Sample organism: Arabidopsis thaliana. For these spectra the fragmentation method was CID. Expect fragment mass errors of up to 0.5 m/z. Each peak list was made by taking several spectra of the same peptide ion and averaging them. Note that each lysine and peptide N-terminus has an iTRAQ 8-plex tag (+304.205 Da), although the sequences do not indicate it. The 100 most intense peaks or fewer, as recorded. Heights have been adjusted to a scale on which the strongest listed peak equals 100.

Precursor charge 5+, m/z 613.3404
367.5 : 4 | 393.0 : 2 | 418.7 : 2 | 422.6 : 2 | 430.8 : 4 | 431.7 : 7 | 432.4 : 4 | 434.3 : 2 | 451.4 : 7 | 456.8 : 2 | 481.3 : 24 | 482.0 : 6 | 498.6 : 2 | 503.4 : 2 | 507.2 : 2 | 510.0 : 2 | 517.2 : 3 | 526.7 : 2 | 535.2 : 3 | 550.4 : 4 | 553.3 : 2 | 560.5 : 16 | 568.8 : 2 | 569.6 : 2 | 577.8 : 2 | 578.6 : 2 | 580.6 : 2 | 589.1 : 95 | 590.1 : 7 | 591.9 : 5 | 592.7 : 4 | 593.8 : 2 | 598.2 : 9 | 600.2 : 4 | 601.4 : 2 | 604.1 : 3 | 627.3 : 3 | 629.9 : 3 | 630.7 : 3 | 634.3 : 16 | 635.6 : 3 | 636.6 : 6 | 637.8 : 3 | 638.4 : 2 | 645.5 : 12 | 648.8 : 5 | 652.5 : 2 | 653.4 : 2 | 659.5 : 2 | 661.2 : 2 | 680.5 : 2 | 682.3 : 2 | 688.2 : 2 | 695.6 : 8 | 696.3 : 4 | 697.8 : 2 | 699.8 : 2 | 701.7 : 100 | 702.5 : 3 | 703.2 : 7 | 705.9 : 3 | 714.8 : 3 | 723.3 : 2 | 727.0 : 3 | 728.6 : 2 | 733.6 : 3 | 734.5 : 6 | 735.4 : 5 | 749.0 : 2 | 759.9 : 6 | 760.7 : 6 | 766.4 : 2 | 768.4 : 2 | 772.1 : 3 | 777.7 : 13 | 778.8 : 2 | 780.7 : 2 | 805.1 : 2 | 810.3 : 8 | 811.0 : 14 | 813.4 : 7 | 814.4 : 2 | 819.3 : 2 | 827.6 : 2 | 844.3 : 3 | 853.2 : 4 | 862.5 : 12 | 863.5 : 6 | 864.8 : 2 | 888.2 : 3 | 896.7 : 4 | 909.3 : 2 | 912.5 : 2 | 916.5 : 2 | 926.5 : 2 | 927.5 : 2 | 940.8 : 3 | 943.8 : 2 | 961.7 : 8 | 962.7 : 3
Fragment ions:
b6(2+): 481.3
y7(2+): 560.5
y8(2+): 589.1
y13(3+): 598.2
b3: 634.3
y9(2+): 645.5
y16(3+): 701.7
b4: 733.6
y18(3+): 777.7
b5: 862.5
b5 iso1: 863.5
b6: 961.7
b6 iso1: 962.7
Peptide: ETVVEVPNVSWNDIGGLENVKR (prob. 99%)
Molecular formula: C121[13C]14H220N36[15N]2O42
Cleavages seen: 8 of 21
Organism: Arabidopsis thaliana